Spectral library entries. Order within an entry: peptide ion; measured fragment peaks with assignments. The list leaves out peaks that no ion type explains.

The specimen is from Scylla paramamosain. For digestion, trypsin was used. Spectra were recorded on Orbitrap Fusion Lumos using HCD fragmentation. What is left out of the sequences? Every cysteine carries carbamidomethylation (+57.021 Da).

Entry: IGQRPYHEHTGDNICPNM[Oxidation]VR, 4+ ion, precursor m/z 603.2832
101.071[6] (Imm-Q);
110.071[100] (Imm-H);
133.043[24] (Imm-C(cam));
136.076[17] (Imm-Y);
158.092[6] (y1-NH3);
175.119[30] (y1);
316.663[8] (y5 2+);
455.272[6] (b4);
471.268[6] (y4-CH4SO);
535.265[6] (y4);
559.778[19] (b9 2+);
568.320[75] (y5-CH4SO);
610.301[6] (b10 2+);
632.318[49] (y5);
687.319[6] (b12-H2O 2+);
696.325[26] (b12 2+);
715.388[5] (b6);
728.349[19] (y6-CH4SO);
744.341[17] (b13-H2O 2+);
753.347[72] (b13 2+);
792.349[8] (y6);
809.889[8] (b14 2+);
824.452[5] (a7);
852.446[13] (b7);
953.495[6] (a8);
981.489[24] (b8);
1118.546[6] (b9)
P(correct): 99%

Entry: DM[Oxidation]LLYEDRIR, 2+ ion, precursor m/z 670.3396
136.076[36] (Imm-Y);
175.119[57] (y1);
199.071[28] (b2-CH4SO);
263.070[49] (b2);
288.203[18] (y2);
312.155[41] (b3-CH4SO);
376.154[13] (b3);
426.222[10] (y6 2+);
427.278[15] (y3-NH3);
444.304[27] (y3);
482.764[19] (y7 2+);
539.307[18] (y8 2+);
542.304[15] (y4-NH3);
638.338[100] (precursor-CH4SO 2+);
833.426[16] (y6-H2O);
834.410[68] (y6-NH3);
851.437[16] (y6);
946.510[11] (y7-H2O);
947.494[43] (y7-NH3);
964.521[10] (y7);
988.474[11] (b8-CH4SO);
1060.578[13] (y8-NH3)
P(correct): 99%